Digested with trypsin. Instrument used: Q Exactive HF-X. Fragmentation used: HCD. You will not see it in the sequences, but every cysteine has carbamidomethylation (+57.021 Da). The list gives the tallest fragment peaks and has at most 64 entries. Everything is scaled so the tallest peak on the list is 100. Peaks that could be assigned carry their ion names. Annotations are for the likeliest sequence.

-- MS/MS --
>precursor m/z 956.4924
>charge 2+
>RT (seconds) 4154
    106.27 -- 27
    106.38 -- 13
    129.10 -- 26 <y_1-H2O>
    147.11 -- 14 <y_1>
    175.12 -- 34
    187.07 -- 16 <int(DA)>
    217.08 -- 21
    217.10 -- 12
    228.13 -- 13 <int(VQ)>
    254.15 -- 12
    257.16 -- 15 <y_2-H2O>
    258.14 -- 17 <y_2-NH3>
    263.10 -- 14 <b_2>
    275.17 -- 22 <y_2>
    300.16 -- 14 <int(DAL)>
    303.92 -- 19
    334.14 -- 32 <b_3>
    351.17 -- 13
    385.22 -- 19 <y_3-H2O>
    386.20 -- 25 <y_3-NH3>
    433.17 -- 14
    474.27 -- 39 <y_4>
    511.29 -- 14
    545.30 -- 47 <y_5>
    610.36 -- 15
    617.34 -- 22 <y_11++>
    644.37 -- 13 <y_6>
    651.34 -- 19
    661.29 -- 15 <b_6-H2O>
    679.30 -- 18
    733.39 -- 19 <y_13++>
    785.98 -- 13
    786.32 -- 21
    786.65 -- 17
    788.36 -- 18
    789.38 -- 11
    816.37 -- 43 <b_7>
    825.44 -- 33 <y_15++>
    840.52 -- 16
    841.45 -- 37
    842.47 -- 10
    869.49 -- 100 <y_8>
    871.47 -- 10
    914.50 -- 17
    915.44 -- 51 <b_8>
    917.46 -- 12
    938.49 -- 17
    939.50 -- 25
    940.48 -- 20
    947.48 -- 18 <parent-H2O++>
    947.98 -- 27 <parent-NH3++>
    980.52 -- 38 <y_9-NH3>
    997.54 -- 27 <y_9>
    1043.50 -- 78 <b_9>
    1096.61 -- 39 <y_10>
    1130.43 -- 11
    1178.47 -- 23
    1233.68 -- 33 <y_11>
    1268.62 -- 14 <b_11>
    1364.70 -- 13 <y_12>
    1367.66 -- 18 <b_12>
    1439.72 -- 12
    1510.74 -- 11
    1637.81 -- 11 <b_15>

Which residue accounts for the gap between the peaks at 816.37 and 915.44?
Observed difference: 99.07. Matching residue: valine (V). Residue mass: 99.07.

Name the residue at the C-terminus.
Lysine, i.e. K.

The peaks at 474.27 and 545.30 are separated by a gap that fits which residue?
The distance between the peaks is 71.03, which fits the residue mass of alanine (A), 71.04.

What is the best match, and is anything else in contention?
* FDALTMHVQPQVAAQQK (very high, 99%)

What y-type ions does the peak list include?
y1, y2, y4, y5, y6, y8, y9, y10, y11, y12, y13 and y15.

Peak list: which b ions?
b2, b3, b7, b8, b9, b11, b12 and b15.